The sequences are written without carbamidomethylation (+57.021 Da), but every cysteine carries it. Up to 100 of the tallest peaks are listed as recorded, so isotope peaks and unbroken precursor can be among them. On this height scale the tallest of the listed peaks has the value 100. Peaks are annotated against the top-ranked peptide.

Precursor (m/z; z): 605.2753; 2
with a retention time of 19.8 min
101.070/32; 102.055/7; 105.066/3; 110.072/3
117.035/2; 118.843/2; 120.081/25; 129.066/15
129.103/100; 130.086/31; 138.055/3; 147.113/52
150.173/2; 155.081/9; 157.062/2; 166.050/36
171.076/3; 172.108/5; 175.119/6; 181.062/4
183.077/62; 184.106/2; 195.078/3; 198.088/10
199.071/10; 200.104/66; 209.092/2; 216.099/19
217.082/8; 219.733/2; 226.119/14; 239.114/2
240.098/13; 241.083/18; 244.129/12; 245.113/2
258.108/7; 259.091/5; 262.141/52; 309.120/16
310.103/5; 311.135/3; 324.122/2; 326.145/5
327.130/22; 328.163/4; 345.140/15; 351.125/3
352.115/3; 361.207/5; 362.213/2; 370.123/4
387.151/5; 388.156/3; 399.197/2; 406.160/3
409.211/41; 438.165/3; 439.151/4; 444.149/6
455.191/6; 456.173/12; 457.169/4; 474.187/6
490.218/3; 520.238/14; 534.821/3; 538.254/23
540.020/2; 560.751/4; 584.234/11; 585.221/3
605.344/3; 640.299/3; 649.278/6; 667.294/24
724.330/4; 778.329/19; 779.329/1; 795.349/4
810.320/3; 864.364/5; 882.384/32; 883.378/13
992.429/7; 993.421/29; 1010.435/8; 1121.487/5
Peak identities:
Q immonium	101.07
E immonium	102.06
F immonium	120.08
y(1)-H2O	129.10
y(1)-NH3	130.09
y(1)	147.11
a(2)	172.11
b(2)-NH3	183.08
internal-QS-H2O	198.09
b(2)	200.10
internal-QS	216.10
internal-QE-H2O	240.10
internal-EE-H2O	241.08
y(2)-H2O	244.13
y(2)-NH3	245.11
internal-QE	258.11
internal-EE	259.09
y(2)	262.14
b(3)-NH3	311.14
internal-SQE-H2O	327.13
b(3)	328.16
internal-SQE	345.14
internal-QEE	387.15
internal-QEE isotope	388.16
internal-EEF	406.16
y(3)	409.21
internal-SQEE	474.19
y(4)-H2O	520.24
y(4)	538.25
y(9)-H2O 2+	560.75
y(5)-H2O	649.28
y(5)	667.29
y(6)-NH3	778.33
y(6)-NH3 isotope	779.33
y(6)	795.35
y(7)-H2O	864.36
y(7)	882.38
y(8)-H2O	992.43
y(8)-NH3	993.42
y(8)	1010.44
y(9)-NH3	1121.49
Best hit: AQQSQEEFDK
Assignment confidence: secure, 99%
Could also be: -
Mods: none
Intensity explained: 75%
Bond coverage: 8 of 9
Source protein: Fructose-bisphosphate aldolase class 1 (fda, A0AA87NQC8)
Position in protein: 271-280

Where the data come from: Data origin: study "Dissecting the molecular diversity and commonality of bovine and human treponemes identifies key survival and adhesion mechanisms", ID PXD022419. Experimental condition: material: cell pellet. The peptides result from digestion with trypsin. For these measurements the instrument was Q Exactive.